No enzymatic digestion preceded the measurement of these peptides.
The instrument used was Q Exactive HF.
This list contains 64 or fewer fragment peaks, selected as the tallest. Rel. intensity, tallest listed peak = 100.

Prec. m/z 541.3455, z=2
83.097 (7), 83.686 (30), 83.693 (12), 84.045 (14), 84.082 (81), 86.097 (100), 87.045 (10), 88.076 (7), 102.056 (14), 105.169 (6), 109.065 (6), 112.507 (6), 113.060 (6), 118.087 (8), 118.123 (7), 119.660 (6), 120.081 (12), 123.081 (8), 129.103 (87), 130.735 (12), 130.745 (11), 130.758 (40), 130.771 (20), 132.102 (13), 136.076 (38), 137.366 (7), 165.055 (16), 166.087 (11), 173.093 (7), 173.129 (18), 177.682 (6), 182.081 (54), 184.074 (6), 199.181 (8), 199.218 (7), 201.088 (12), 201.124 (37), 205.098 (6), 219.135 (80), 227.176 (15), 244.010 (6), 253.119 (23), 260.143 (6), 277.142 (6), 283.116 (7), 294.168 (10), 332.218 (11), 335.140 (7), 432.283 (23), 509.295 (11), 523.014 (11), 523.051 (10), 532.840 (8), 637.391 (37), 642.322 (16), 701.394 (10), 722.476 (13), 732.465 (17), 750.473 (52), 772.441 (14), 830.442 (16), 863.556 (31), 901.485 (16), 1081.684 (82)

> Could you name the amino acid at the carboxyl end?
Leucine or isoleucine, symbol L/I.

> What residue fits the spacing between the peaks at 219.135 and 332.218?
The gap is 113.083, which matches leucine or isoleucine (L/I), residue mass 113.084.

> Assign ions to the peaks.
132.102 (y1+ +L), 219.135 (y2+ +S), 332.218 (y3+ +L), 294.168 (b2+ +HR), 509.295 (b4+ +SK), 637.391 (b5+ +K), 750.473 (b6+ +I), 863.556 (b7+ +L), 432.283 (b7++), 201.124 (y2-H2O+), 277.142 (b2-NH3+), 732.465 (b6-H2O+), 722.476 (a6+), 1081.684 (p+), 84.082 (imm(K-NH3)), 86.097 (imm(L/I))

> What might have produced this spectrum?
HRSKKILSL
Chance of being right: 99%
Other contenders: n/a

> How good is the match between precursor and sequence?
Error in ppm: -0.3 (calculated m/z 541.3457).

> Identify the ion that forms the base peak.
The peak at m/z 86.097 is assigned to imm(L/I), which represents the immonium ion of leucine or isoleucine.

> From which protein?
Zinc transporter ZIP3 (SLC39A3, Q9BRY0), residues 38 to 46.

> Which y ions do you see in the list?
y1, y2 and y3.